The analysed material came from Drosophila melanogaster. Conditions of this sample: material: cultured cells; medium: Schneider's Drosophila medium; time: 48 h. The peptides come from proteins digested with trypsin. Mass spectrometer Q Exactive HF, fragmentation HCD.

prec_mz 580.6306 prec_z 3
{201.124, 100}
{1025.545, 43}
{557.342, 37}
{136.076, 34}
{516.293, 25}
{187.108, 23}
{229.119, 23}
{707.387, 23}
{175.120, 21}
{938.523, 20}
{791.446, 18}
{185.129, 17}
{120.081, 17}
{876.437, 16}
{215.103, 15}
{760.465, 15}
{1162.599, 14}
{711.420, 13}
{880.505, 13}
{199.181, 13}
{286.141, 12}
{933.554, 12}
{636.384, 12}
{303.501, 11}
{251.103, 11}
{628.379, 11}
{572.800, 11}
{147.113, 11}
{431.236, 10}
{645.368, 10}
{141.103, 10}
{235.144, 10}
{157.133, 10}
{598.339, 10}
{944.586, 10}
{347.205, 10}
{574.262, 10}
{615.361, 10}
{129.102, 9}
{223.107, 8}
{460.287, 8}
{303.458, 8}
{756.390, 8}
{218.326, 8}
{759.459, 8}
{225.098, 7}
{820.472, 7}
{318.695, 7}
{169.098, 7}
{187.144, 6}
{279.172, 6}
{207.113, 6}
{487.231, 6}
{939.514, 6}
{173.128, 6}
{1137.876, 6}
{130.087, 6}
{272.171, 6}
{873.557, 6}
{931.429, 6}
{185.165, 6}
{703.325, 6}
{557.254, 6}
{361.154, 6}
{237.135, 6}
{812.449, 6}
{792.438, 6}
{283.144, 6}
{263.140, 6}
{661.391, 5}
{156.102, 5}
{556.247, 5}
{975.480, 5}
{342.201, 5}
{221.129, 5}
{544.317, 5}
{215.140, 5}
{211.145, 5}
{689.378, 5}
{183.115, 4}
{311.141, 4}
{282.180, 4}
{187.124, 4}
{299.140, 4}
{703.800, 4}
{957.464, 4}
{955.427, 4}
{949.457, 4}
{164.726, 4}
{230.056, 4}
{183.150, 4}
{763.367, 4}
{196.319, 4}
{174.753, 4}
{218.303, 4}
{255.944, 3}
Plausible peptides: {"DISYVHSFYAPLTAR": "99%"}
Modifications: none; Calculated monoisotopic mass: 1738.8679 Da; Bonds covered: 10 of 14; Source protein: Vacuolar protein sorting-associated protein 33A (car, Q9Y1I2); Measured neutral mass: 1738.870 Da; Stretches of unproven order: D1-I2, S3-V5, T13-A14
Marked peaks: [(175.120, "y1"), (347.205, "y3"), (460.287, "y4"), (557.342, "y5"), (279.172, "y5++"), (628.379, "y6"), (791.446, "y7"), (938.523, "y8"), (1025.545, "y9"), (1162.599, "y10"), (756.390, "y13++"), (229.119, "b2"), (949.457, "b8"), (572.800, "y10-H2O++"), (931.429, "b8-H2O"), (201.124, "a2"), (282.180, "internal-APL"), (487.231, "internal-SYVH"), (120.081, "imm F"), (136.076, "imm Y")]